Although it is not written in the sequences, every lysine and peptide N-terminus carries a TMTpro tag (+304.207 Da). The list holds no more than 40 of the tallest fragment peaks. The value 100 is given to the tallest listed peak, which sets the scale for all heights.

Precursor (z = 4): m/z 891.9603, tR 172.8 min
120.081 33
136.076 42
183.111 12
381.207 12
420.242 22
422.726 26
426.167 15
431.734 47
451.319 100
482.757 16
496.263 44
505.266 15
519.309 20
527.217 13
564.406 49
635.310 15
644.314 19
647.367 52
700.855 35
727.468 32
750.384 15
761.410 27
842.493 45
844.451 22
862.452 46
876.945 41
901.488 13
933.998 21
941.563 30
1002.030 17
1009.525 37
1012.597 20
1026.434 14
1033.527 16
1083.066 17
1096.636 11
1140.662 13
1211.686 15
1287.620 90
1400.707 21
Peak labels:
* 120.081 = imm. F
* 136.076 = imm. Y
* 420.242 = b1
* 426.167 = internal-FYD
* 451.319 = y1
* 519.309 = b2
* 527.217 = internal-TFYD
* 564.406 = y2
* 647.367 = b3
* 727.468 = y3
* 761.410 = b4
* 842.493 = y4
* 844.451 = b5-H2O
* 862.452 = b5
* 876.945 = y13 2+
* 941.563 = y5
* 1009.525 = b6
* 1012.597 = y6
* 1033.527 = y16 2+
* 1083.066 = y17 2+
* 1140.662 = y7
* 1211.686 = y8
* 1287.620 = b8
* 1400.707 = b9
Sequence: DVQNTFYDIVAELGAM(+15.99)EHAQAVDYIK
Match confidence: 0.99
PTMs: oxidation on M16
Calculated mass: 3563.8103 Da
Precursor mass error: +0.5 ppm
Bonds covered: 18 of 25
From protein: NADPH--cytochrome P450 reductase (POR, P16435)
Protein positions: 638-663
Observed mass: 3563.812 Da

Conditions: Sample organism: Homo sapiens. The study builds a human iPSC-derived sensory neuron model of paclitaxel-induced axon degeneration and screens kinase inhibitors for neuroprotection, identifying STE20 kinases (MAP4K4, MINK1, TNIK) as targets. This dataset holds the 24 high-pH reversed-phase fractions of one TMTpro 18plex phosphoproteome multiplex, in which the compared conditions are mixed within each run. The protease used was trypsin. How were the spectra acquired? On Orbitrap Ascend, using HCD.